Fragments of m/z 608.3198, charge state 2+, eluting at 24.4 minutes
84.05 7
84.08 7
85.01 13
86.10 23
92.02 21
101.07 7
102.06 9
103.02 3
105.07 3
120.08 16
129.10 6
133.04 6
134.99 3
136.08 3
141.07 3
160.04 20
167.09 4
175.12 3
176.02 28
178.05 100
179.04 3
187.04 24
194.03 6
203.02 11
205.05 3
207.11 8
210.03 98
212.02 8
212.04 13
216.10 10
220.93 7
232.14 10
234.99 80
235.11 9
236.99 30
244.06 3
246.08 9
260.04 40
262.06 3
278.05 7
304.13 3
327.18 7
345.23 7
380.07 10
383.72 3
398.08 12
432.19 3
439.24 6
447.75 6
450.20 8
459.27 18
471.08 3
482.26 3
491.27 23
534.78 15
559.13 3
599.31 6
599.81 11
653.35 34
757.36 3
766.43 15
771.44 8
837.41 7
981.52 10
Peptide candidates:
1. FSSQIH[Carbamidomethyl]NLGR	high
Modified residues: carbamidomethylation on H6
Molecular formula: C52H82N18O16
Precursor error: +7.7 ppm
Bonds covered: 9 of 9
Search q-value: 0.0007
Source protein: Lysyl oxidase homolog 3 (LOXL3, P58215)
Position in protein: 580-589
Protein's organism: Homo sapiens
Precursor neutral mass: 1214.625 Da
Residues the ladder does not order: none
Ion assignments:
y5 653.35
imm L/I 86.10
y8++ 491.27
y4 459.27
imm F 120.08
y6 766.43
y9++ 534.78
p-NH3++ 599.81
y8 981.52
y2 232.14
b2 235.11
a2 207.11
b4 450.20
imm Q-NH3 84.05
imm Q 101.07
y3 345.23
y5++ 327.18
y7++ 447.75
p-H2O++ 599.31
y7-NH3++ 439.24
b4-H2O 432.19
b3-H2O 304.13
y1 175.12
y6++ 383.72
b6 757.36
y8-H2O++ 482.26

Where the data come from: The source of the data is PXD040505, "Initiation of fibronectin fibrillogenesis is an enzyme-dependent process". The sample comes from Homo sapiens. Cleaved with trypsin. Fragmentation mode: HCD.